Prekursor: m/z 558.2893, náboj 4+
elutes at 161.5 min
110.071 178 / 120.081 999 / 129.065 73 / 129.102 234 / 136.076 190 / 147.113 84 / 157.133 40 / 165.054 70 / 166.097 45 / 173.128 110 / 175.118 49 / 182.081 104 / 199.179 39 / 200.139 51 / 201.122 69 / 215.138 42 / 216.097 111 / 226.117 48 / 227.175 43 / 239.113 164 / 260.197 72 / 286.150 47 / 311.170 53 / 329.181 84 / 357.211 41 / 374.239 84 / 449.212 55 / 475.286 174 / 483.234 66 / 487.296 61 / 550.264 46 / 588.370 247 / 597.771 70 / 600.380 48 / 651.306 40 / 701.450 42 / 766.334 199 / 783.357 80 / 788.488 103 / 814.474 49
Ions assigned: [(147.113, "y1"), (260.197, "y2"), (374.239, "y3"), (475.286, "y4"), (588.370, "y5"), (701.450, "y6"), (788.488, "y7"), (286.150, "b2"), (449.212, "b3"), (550.264, "b4"), (651.306, "b5"), (766.334, "b6"), (483.234, "b8++"), (597.771, "b10++"), (129.102, "y1-H2O"), (357.211, "y3-NH3"), (173.128, "int. SI-CO"), (199.179, "int. IL-CO"), (200.139, "int. KA"), (201.122, "int. SI"), (215.138, "int. LT"), (216.097, "int. TN"), (227.175, "int. IL"), (311.170, "int. LTN-H2O"), (329.181, "int. LTN"), (120.081, "F immonium"), (136.076, "Y immonium")]
Suggested sequence: REYTTDKANDFTSILTNIK
Conf.: very high
Mass error: +0.2 ppm
Bonds covered: 14 of 18
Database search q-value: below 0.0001
Organism: Bordetella bronchiseptica
Neutral mass: 2229.128 Da
Residues the ladder does not order: R1-E2, K7-A8, N9-D10, F11-T12

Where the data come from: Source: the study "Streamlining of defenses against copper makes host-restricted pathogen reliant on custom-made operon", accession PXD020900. The biological source of the sample is Bordetella bronchiseptica. Experimental condition: material: cells; medium: Stainer-Scholte medium. Peptides were generated by digestion with trypsin. Spectra from Q Exactive.